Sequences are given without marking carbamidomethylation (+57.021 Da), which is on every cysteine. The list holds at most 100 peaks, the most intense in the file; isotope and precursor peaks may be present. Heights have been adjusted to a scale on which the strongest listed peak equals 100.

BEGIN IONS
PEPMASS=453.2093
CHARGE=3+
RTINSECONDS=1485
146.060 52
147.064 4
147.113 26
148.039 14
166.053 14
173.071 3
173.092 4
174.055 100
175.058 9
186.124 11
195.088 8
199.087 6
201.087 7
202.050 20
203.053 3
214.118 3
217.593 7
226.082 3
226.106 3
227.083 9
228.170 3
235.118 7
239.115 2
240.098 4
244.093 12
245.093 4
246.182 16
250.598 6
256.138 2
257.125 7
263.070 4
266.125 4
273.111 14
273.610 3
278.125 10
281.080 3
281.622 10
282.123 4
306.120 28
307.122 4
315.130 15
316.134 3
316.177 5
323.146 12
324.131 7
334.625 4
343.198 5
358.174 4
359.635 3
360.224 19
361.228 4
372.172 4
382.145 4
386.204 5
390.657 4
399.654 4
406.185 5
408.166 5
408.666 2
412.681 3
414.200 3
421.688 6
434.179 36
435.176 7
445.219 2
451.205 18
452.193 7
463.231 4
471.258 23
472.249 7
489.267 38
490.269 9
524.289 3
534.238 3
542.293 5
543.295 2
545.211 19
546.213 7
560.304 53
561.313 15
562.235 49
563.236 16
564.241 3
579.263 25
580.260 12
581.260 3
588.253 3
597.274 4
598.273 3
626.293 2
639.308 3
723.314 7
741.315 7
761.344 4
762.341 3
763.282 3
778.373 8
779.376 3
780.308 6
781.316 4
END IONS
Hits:
* EGHQQW(diox)AENVK	0.90
PTMs: dioxidation on W6; Calculated mass: 1356.6058 Da; Bond coverage: 7 of 10; Protein: Vitellogenin domain-containing protein (RvY_01091-1, A0A1D1UL60)
Fragment annotation:
147.113 y1
217.593 b4-18(2+)
228.170 y2-18
246.182 y2
281.622 b5-18(2+)
282.123 b5-18(2+)+i
306.120 b3-18
307.122 b3-18+i
315.130 internal AEN
316.134 internal AEN+i
323.146 internal GHQ
324.131 b3
343.198 y3-17
360.224 y3
361.228 y3+i
390.657 b6-18(2+)
414.200 internal AENV
434.179 b4-18
435.176 b7(2+)
451.205 internal GHQQ
471.258 y4-18
489.267 y4
490.269 y4+i
542.293 y5-18
543.295 y5-18+i
560.304 y5
562.235 b5-18
563.236 b5-18+i
564.241 b5-18+2i
761.344 y6-17
762.341 y6-17+i
778.373 y6
779.376 y6+i
780.308 b6-18
781.316 b6-18+i

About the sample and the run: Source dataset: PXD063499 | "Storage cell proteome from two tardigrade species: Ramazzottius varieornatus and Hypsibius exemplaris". The study covers Ramazzottius varieornatus and Hypsibius exemplaris. Conditions of this sample: material: storage cells; treatment: starved 48 h. Proteins were subjected to digestion with trypsin. Instrument and fragmentation method: Orbitrap Exploris 480, HCD.